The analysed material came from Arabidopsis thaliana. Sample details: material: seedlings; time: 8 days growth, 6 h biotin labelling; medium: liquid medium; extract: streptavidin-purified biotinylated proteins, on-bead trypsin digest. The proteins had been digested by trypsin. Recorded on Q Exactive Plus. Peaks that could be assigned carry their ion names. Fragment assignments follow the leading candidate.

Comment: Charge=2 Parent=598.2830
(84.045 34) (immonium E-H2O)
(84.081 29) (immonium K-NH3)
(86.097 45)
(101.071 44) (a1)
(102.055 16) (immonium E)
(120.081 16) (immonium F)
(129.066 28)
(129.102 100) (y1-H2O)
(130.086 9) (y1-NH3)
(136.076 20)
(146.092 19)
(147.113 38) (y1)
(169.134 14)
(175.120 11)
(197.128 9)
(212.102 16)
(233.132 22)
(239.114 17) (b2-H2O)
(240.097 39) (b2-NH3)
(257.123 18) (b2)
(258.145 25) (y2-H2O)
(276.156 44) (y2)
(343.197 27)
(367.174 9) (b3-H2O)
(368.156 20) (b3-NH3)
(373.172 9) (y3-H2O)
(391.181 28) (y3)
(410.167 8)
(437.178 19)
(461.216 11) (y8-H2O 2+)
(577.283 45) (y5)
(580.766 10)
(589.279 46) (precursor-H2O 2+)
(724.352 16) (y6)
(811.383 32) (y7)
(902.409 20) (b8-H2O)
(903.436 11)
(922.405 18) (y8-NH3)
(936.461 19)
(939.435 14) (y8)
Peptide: QQQSFSVDEK
Conf.: confident
Mods: none
Elemental formula: C50H78N14O20
Error: -0.2 ppm
Precursor neutral mass: 1194.551 Da